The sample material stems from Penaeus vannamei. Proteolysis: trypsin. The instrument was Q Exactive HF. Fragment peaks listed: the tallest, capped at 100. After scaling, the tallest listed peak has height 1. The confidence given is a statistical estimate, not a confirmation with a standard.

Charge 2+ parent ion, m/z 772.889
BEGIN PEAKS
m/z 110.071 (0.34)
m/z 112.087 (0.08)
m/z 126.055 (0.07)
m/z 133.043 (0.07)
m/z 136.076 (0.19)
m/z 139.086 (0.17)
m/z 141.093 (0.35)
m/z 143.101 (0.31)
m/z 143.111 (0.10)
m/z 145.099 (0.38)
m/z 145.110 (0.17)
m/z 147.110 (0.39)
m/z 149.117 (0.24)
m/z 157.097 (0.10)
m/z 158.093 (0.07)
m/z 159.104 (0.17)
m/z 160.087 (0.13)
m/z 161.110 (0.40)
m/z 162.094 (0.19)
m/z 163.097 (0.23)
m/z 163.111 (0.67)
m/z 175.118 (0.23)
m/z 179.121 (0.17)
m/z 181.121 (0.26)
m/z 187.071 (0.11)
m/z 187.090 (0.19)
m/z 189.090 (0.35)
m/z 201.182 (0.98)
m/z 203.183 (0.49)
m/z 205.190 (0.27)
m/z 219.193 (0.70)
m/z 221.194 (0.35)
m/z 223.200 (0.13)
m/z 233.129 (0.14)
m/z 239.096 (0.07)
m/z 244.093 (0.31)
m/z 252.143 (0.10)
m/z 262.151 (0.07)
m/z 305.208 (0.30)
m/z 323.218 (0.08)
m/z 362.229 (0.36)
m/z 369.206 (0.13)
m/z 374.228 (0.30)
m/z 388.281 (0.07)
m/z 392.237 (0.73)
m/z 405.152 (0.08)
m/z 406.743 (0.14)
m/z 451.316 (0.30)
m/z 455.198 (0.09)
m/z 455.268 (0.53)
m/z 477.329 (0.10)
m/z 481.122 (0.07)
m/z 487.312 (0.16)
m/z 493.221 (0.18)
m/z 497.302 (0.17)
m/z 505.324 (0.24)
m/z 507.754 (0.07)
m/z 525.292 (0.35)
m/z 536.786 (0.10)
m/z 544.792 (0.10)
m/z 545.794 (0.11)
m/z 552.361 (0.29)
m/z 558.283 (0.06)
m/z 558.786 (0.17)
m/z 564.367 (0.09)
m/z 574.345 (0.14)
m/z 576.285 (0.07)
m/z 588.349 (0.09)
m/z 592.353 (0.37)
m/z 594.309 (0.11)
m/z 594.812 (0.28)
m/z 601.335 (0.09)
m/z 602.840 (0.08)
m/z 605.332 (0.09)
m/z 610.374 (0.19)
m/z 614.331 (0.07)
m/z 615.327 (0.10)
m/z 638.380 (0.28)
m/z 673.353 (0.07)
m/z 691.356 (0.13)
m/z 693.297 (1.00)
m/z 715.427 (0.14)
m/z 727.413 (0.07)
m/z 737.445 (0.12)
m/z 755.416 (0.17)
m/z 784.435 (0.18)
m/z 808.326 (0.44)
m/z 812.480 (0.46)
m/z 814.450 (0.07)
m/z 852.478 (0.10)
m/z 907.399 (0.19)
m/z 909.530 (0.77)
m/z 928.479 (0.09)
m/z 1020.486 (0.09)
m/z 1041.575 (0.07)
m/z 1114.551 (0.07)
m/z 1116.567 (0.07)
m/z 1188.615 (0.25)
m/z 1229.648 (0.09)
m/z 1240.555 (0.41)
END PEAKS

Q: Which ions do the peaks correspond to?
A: 175.12 y1 +R, 262.15 y2 +S, 493.22 y4 +AC(cam), 693.30 y6 +AE, 808.33 y7 +N(deam), 907.40 y8 +V, 1020.49 y9 +I, 362.23 b1 +(itraq8)-G, 525.29 b2 +Y, 638.38 b3 +I, 737.45 b4 +V, 852.48 b5 +N(deam), 158.09 y1-NH3, 405.15 y3-NH3, 497.30 a2, 112.09 imm R-NH3, 133.04 imm C(cam), 136.08 imm Y

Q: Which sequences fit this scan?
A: (itraq8)-GYIVN(deam)AEAC(cam)SR - 99%